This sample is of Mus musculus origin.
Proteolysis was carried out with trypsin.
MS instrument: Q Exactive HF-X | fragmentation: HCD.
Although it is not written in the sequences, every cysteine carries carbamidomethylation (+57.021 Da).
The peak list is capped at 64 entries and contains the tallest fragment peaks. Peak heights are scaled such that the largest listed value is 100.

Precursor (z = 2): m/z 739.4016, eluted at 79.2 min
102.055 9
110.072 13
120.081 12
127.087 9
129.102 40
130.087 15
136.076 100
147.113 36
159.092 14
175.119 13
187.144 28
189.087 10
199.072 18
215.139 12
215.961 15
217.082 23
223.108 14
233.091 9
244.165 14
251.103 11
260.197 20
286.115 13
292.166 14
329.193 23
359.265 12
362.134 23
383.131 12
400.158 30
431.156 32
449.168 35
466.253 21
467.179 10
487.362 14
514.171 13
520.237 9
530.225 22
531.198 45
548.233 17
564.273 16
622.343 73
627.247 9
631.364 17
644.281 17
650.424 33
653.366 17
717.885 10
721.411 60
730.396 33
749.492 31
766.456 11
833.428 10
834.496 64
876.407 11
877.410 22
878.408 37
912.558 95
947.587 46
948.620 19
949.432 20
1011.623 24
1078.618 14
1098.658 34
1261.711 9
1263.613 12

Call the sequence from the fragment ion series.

Precursor m/z 739.4016 at 2+ works out to 1476.789 Da neutral mass.

Start at 19.018 (water plus a proton) and follow the y series from the C-terminus:
y1 147.113: +128.095 = K
y2 260.197: +113.084 = L/I
y3 359.265: +99.068 = V
y4 487.362: +128.097 = K
y5 650.424: +163.062 = Y
y6 749.492: +99.068 = V
y7 912.558: +163.066 = Y
y8 1011.623: +99.065 = V
y9 1098.658: +87.035 = S
y10 1261.711: +163.053 = Y
Last y ion to whole peptide (MH+): 216.08 = a gap that could be D + T, or E + S

From the N-terminus, the b series, with one proton (1.007) as its origin:
b2 217.082: +216.075 = a gap that could be D + T, or E + S
b4 467.179: +250.097 = a gap that could be S + Y

These steps get as far as [gap 216.075]YSVYVYKVLK, leaving the gaps open. L = Leu or Ile.

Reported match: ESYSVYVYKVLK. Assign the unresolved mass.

The gap of 216.075 is ES, calculated 216.075.
Whole peptide: calculated 1476.786 Da, measured 1476.789.

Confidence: 99%
What each peak is:
  102.055 a1
  129.102 y1-H2O
  130.087 y1-NH3
  136.076 Y immonium
  147.113 y1
  189.087 a2
  199.072 b2-H2O
  217.082 b2
  223.108 SY-CO internal
  233.091 SY-H2O internal
  251.103 SY internal
  260.197 y2
  292.166 YK internal
  359.265 y3
  362.134 b3-H2O
  449.168 b4-H2O
  467.179 b4
  487.362 y4
  548.233 b5-H2O
  631.364 y10²⁺
  650.424 y5
  730.396 precursor-H2O²⁺
  749.492 y6
  912.558 y7
  1011.623 y8
  1098.658 y9
  1261.711 y10